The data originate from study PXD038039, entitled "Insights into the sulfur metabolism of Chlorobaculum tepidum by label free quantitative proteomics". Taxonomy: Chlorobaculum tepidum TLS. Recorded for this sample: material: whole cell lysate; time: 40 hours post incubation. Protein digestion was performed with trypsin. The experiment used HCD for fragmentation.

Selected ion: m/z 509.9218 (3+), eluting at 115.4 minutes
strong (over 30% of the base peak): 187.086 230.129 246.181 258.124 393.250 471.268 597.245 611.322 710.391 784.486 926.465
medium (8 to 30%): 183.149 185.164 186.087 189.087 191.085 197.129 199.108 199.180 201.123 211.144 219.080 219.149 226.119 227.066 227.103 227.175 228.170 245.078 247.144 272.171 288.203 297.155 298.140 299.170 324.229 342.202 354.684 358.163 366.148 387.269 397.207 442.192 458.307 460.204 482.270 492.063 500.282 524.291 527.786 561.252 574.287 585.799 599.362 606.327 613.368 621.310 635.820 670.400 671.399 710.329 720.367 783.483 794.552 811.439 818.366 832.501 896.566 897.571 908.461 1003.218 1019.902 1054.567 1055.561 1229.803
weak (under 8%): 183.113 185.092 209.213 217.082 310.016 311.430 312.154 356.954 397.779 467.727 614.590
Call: AWTDKDTVSMFVK
Confidence: very high, 99%
Modified residues: none
Elemental formula: C69H106N16O21S
Precursor error: -0.2 ppm
Backbone bonds with an ion: 9 of 12
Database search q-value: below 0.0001
Precursor neutral mass: 1526.744 Da
Order not shown by the fragments: A1-W2, T3-D4, V12-K13
Interpreted peaks: 246.181 y2 +VK | 393.250 y3 +F | 197.129 y3++ | 524.291 y4 +M | 611.322 y5 +S | 710.391 y6 +V | 811.439 y7 +T | 926.465 y8 +D | 1054.567 y9 +K | 527.786 y9++ | 635.820 y11++ +TD | 258.124 b2 +AW | 818.366 b7 | 228.170 y2-H2O | 908.461 y8-H2O | 230.129 a2 | 366.148 internal-SMF | 460.204 internal-TDKD
Likely also present: EHAMGALVNGMALSK [z=3] - 597.245 b6 | 606.327 y6 | 710.329 b7 | 720.367 y7